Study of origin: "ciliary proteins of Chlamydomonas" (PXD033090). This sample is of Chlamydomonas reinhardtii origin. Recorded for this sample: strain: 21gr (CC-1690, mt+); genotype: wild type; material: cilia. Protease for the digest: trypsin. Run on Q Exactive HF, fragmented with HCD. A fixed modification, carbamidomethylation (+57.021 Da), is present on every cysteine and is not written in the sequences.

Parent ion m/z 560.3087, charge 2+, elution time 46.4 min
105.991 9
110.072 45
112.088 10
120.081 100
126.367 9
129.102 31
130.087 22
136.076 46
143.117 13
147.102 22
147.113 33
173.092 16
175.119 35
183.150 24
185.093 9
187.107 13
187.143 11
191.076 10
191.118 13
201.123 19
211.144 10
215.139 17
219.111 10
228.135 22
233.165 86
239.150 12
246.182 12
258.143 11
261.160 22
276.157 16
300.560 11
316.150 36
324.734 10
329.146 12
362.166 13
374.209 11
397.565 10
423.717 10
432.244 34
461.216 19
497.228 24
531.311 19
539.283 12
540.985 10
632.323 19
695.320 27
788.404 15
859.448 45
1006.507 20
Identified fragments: 147.113: y1 +K, 276.157: y2 +E, 432.244: y4 +GV, 531.311: y5 +V, 788.404: y7 +EQ, 859.448: y8 +A, 1006.507: y9 +F, 261.160: b2 +IF, 129.102: y1-H2O, 130.087: y1-NH3, 258.143: y2-H2O, 233.165: a2, 329.146: internal AEQ, 120.081: immonium F
Suggested sequence: IFAEQVGVEK [very strong]
Modified residues: none
Molecular formula: C51H82N12O16
Precursor mass error: +5.1 ppm
Share of listed intensity explained: 44%
Peptide ends: one end was not made by the enzyme